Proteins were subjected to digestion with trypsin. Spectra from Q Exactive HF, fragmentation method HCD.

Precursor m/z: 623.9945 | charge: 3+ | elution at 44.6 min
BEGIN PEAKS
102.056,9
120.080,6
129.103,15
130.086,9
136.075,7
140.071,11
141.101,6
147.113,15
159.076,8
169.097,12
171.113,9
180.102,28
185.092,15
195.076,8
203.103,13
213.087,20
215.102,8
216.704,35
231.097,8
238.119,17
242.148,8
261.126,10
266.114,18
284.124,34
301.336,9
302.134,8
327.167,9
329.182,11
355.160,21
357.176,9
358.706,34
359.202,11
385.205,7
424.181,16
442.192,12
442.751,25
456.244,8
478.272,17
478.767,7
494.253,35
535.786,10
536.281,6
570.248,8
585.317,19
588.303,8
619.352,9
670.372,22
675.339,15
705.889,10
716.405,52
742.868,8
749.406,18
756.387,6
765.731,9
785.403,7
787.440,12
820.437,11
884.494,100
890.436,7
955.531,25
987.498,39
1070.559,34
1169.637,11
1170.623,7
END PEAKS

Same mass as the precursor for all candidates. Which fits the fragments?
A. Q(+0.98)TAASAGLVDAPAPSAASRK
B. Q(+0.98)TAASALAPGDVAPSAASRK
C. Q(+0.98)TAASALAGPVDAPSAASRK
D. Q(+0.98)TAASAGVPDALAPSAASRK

Q(+0.98)TAASAGLVDAPAPSAASRK, labeled A.

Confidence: almost certain, 99%
Interpreted peaks:
a1	102.056
y1-H2O	129.103
y1-NH3	130.086
internal AP-CO	141.101
y1	147.113
internal AS	159.076
internal AP	169.097
internal GL	171.113
internal PS	185.092
a2	203.103
b2-H2O	213.087
internal VD	215.102
b2	231.097
internal AGL	242.148
b3-H2O	284.124
b3	302.134
internal APSA	327.167
internal SAGL	329.182
b4-H2O	355.160
y7²⁺	358.706
internal GLVD	385.205
b5-H2O	442.192
y9²⁺	442.751
y10²⁺	478.272
y11²⁺	535.786
b7-H2O	570.248
y12²⁺	585.317
y6	619.352
y14²⁺	670.372
y15²⁺	705.889
y7	716.405
y16²⁺	749.406
y8	787.440
y18²⁺	820.437
y9	884.494
y10	955.531
y11	1070.559
y12	1169.637